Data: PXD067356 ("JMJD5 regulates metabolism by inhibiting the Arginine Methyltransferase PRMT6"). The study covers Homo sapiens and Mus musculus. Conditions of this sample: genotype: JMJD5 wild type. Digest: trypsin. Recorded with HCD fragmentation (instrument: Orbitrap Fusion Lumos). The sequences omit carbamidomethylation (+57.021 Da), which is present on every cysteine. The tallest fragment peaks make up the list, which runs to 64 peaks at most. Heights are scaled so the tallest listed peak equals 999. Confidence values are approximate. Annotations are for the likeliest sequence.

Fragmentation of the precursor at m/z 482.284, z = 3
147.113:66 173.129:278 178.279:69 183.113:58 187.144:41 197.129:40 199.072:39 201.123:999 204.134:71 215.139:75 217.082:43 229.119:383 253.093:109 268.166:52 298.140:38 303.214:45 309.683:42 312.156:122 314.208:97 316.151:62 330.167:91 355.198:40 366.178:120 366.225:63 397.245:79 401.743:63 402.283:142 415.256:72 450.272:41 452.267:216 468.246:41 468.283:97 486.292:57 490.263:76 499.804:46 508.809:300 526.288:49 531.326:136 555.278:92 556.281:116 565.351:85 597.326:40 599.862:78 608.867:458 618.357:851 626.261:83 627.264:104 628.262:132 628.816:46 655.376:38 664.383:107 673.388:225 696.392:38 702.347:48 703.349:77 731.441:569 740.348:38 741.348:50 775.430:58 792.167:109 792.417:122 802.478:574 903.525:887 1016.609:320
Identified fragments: 147.113 -> y1 | 303.214 -> y2 | 402.283 -> y3 | 531.326 -> y4 | 618.357 -> y5 | 309.683 -> y5(2+) | 731.441 -> y6 | 366.225 -> y6(2+) | 802.478 -> y7 | 401.743 -> y7(2+) | 903.525 -> y8 | 452.267 -> y8(2+) | 1016.609 -> y9 | 508.809 -> y9(2+) | 565.351 -> y10(2+) | 608.867 -> y11(2+) | 673.388 -> y12(2+) | 229.119 -> b2 | 316.151 -> b3 | 499.804 -> y9-18(2+) | 599.862 -> y11-18(2+) | 664.383 -> y12-18(2+) | 298.140 -> b3-18 | 696.392 -> b7-18 | 201.123 -> a2 | 187.144 -> internal LT-28 | 197.129 -> internal LT-18 | 199.072 -> internal ES-18 | 215.139 -> internal LT | 217.082 -> internal ES | 312.156 -> internal ESL-18 | 314.208 -> internal SLL | 330.167 -> internal ESL | 415.256 -> internal SLLT
Possible sequences:
* VESLLTAISEVRK [high]
Mods: none | Calculated monoisotopic mass: 1443.8297 Da | Cleavages seen: 12 of 12 | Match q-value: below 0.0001 | Protein's organism: Homo sapiens | Observed mass: 1443.830 Da | Residues whose order the peaks leave open: none